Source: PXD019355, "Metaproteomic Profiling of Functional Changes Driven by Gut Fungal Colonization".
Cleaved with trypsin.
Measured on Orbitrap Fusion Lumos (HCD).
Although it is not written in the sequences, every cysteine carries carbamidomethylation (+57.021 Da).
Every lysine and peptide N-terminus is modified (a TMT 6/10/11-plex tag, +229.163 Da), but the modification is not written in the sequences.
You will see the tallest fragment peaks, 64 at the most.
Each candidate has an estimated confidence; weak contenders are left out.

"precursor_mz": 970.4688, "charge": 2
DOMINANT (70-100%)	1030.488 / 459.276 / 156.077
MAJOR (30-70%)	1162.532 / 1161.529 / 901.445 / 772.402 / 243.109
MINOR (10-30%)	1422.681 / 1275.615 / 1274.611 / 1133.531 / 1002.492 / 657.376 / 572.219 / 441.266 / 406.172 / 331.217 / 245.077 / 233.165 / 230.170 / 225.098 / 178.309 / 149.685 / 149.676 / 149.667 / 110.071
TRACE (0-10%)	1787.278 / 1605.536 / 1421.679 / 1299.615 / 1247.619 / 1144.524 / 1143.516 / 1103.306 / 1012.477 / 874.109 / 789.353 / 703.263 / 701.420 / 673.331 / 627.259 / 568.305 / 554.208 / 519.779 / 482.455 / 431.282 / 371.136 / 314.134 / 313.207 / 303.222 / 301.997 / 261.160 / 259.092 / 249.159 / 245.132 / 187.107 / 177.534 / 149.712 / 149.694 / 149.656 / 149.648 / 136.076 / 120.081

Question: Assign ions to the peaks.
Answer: 110.071 imm(H), 120.081 imm(F), 136.076 imm(Y), 156.077 y1, 225.098 y2-H2O, 230.170 whole tag, 233.165 internal-LF-CO, 243.109 y2, 245.077 internal-DE, 245.132 internal-ML, 259.092 internal-EE, 261.160 internal-LF, 303.222 a1, 314.134 internal-PTD, 331.217 b1, 406.172 y3, 431.282 a2, 441.266 b2-H2O, 459.276 b2, 572.219 internal-PTDEE, 657.376 b4, 703.263 internal-PTDEEM, 772.402 b5, 901.445 b6, 1002.492 a7, 1012.477 b7-H2O, 1030.488 b7, 1133.531 a8, 1143.516 b8-H2O, 1144.524 b8-H2O+i, 1161.529 b8, 1162.532 b8+i, 1274.611 b9, 1275.615 b9+i, 1421.679 b10

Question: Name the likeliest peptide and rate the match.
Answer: TQPTDEEMLFIYSH
Match probability: 99%

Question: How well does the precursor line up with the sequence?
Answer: Taking 970.4691 as the calculated m/z, the error equals -0.3 ppm.

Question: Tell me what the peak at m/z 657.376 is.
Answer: You are looking at b4 at m/z 657.376, which corresponds to the first 4 residues (TQPT), charge 1+.

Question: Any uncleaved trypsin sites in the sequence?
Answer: No missed cleavages.